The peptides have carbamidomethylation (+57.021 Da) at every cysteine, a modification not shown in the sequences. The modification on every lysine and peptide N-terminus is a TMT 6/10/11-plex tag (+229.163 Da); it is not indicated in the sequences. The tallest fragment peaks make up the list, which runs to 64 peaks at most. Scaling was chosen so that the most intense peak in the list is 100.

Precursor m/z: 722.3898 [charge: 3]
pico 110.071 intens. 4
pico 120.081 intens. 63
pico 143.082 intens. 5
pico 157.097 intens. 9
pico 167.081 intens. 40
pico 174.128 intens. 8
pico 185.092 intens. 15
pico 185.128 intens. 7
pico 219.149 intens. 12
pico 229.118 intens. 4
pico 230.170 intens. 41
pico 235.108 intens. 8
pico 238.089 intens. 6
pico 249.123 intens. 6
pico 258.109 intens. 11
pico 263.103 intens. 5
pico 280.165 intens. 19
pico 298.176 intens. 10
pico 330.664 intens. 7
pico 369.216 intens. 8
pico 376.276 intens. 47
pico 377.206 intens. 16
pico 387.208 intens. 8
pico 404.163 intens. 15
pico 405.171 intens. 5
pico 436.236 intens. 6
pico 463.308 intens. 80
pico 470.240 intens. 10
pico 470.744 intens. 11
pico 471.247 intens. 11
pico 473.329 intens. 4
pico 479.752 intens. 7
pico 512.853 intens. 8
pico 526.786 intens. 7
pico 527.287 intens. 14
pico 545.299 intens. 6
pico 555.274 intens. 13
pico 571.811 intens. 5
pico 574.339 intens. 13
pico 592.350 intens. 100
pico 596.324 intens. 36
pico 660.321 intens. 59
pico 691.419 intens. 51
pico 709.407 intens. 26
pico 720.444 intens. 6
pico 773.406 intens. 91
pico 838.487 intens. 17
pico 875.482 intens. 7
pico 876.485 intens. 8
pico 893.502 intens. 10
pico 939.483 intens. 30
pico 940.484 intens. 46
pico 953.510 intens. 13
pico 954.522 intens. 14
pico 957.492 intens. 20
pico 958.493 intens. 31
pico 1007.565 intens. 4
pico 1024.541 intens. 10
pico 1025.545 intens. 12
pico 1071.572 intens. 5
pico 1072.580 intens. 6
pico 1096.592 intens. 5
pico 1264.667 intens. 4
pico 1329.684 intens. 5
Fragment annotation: 376.276 y1; 463.308 y2; 592.350 y3; 691.419 y4; 838.487 y5; 953.510 y6; 377.206 b1; 545.299 b3; 660.321 b4; 773.406 b5; 957.492 b7; 574.339 y3-H2O; 596.324 y9-NH3++; 527.287 b3-H2O; 709.407 b5-CH4SO; 939.483 b7-H2O; 143.082 internal AA; 157.097 internal PS-CO; 167.081 internal PS-H2O; 185.092 internal PS; 185.128 internal LA; 229.118 internal DL; 235.108 internal DF-CO; 258.109 internal AAD; 263.103 internal DF; 280.165 internal LPS-H2O; 298.176 internal LPS; 369.216 internal PSLA; 555.274 internal PSLAAD; 120.081 immonium F; 230.170 whole tag; 954.522 y6 isotope
Best hit: M[Oxidation]PADLPSLAADFVESK
Estimated confidence: firm
PTMs: oxidation on M1 | Elemental formula: C91[13C]8H159N19[15N]2O30S | Calculated monoisotopic mass: 2164.1492 Da | Precursor mass error: -0.7 ppm | Intensity explained: 75% | Bonds covered: 11 of 15 | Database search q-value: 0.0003 | Source protein: Albumin (ALB, P02768) | Location: 322-337 | Protein's organism: Homo sapiens | Termini: one end was not made by the enzyme | Order not fixed by the main ion series: P2-A3, P6-S7, L8-A10

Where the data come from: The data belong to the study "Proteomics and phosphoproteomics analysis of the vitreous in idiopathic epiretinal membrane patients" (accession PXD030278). The sample comes from Homo sapiens. Peptides were generated by digestion with trypsin. Precursors were fragmented using HCD; instrument: Orbitrap Exploris 480.